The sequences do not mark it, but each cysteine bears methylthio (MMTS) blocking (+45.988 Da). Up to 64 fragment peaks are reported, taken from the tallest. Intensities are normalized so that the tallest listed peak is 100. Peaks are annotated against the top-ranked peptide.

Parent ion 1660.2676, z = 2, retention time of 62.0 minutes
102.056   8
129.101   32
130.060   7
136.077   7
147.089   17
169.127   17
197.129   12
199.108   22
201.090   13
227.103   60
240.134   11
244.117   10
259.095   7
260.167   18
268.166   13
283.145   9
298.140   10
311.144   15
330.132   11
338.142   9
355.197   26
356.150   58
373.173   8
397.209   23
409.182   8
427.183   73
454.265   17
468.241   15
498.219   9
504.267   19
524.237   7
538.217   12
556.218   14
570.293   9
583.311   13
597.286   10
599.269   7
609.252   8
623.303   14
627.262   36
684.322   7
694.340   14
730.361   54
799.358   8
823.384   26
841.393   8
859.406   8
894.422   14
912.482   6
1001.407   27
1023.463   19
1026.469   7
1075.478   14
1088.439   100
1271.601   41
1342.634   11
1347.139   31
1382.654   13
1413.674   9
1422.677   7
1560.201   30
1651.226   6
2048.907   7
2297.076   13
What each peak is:
504.27,y4+
730.36,y6+
859.41,y7+
1075.48,y9+
1271.60,y11+
1342.63,y12+
1413.67,y13+
2297.08,y21+
1347.14,y25++
1382.65,y26++
201.09,b2+
298.14,b3+
427.18,b4+
627.26,b6+
823.38,b8+
894.42,b9+
1023.46,b10+
259.10,y2-H2O+
841.39,y7-H2O+
538.22,b5-H2O+
609.25,b6-H2O+
599.27,a6+
197.13,PV internal
199.11,EP-CO internal
227.10,EP internal
240.13,AAP internal
268.17,APV internal
330.13,EEA internal
355.20,PEK internal
397.21,EAPV internal
454.27,PEKV internal
524.24,PEEAP internal
583.31,PEKVE internal
623.30,PEEAPV internal
102.06,imm. E
ID: AEPEEAPVAEPEAEKAEEAAPVSEEPEKVEE
Chance of being right: 99%
Mods: none
Chemical formula: C141H219N33O59
Calculated mass: 3318.5151 Da
Share of listed intensity explained: 58%
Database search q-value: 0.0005
Taxon: Solanum tuberosum
Neutral mass: 3318.521 Da

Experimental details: Sample species: Solanum tuberosum. Sample conditions: material: tuber tissue. Digestion: trypsin. MS/MS acquired on Q Exactive.